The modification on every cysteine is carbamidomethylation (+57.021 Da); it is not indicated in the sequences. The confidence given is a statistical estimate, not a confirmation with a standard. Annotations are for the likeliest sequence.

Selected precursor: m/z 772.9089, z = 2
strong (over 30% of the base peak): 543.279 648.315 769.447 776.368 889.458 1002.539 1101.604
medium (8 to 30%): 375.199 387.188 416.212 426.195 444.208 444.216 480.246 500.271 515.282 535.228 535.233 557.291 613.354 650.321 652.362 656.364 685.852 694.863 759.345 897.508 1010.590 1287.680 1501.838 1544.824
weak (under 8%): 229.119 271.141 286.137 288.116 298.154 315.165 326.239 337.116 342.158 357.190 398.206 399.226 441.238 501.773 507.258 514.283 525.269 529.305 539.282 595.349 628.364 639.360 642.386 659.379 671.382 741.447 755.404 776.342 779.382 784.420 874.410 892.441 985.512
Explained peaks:
375.199: y3 +EAR
535.228: y4 +C
648.315: y5 +L
776.368: y6 +Q
889.458: y7 +L
1002.539: y8 +L
501.773: y8++
1101.604: y9 +V
1287.680: y11 +GE
694.863: y12++ +T
315.165: b4
444.208: b5 +E
543.279: b6 +V
656.364: b7 +L
769.447: b8 +L
897.508: b9 +Q
1010.590: b10 +L
357.190: y3-H2O
759.345: y6-NH3
985.512: y8-NH3
685.852: y12-H2O++
426.195: b5-H2O
525.269: b6-H2O
416.212: a5
515.282: a6
628.364: a7
741.447: a8
229.119: EV internal
387.188: VTGE internal
399.226: GEVL internal
Sequences that fit:
1. GVTGEVLLQLCEAR	0.99
Modifications: only the fixed ones
Bond coverage: 10 of 13
Species: Flavobacterium johnsoniae

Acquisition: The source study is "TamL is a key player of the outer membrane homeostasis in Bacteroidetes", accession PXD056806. In terms of species, the sample is from Flavobacterium johnsoniae. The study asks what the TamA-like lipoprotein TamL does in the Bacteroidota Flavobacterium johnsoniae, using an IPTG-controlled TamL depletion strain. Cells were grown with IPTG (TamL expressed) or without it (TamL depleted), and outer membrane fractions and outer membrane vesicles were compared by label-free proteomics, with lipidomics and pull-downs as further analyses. Sample details: medium: CYE medium. The protein sample was treated with trypsin for digestion. Tandem mass spectra were obtained on timsTOF Pro.